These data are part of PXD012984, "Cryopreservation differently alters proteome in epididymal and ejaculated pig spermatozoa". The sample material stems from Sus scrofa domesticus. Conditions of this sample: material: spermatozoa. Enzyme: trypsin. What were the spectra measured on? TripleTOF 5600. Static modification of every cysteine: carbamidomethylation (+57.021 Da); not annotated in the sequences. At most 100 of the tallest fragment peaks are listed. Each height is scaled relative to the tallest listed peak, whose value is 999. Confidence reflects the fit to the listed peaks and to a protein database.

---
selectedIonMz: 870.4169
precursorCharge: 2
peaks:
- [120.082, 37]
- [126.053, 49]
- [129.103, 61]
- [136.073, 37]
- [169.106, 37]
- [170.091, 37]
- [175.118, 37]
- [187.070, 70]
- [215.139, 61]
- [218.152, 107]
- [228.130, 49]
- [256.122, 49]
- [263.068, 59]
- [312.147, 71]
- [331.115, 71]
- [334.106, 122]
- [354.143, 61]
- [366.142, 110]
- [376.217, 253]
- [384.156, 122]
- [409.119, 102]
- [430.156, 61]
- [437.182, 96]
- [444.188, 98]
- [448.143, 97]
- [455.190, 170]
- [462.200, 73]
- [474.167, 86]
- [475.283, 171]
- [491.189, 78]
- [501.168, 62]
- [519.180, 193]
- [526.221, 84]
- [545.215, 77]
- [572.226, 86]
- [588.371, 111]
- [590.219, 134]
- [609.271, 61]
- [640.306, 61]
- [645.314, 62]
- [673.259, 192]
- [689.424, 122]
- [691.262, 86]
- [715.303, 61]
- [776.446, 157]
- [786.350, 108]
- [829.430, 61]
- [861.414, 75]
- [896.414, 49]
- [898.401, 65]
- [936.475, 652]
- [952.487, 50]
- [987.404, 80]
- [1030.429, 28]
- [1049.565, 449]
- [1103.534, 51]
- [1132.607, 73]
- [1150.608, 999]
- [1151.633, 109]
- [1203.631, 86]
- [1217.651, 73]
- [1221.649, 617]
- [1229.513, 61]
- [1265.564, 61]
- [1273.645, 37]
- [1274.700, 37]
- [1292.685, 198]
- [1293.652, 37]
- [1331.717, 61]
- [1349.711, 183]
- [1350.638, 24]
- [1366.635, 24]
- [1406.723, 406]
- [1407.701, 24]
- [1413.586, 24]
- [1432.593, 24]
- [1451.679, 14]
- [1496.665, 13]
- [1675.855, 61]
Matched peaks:
218.15  y2
376.22  y4
475.28  y5
588.37  y6
689.42  y7
776.45  y8
936.48  y9
1049.57  y10
1150.61  y11
1221.65  y12
1292.69  y13
1349.71  y14
1406.72  y15
187.07  b2
334.11  b3
448.14  b5
519.18  b6
590.22  b7
691.26  b8
1265.56  b13
1451.68  b15
129.10  y1-H2O
1132.61  y11-H2O
1203.63  y12-H2O
1274.70  y13-H2O
1331.72  y14-H2O
455.19  b6-CH4SO
501.17  b6-H2O
526.22  b7-CH4SO
673.26  b8-H2O
786.35  b9-H2O
491.19  a6
861.41  prec-H2O^2
215.14  int(TI)
263.07  int(DM[Oxidation])
462.20  int(TICS)
Likeliest peptide: ADM[Oxidation]GGAATICSTIVSAAK 99%
Formula: C70H122N20O27S2 | Monoisotopic mass: 1738.8230 Da | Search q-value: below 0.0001 | Precursor neutral mass: 1738.819 Da | Residues whose order the peaks leave open: A1-D2, A17-K18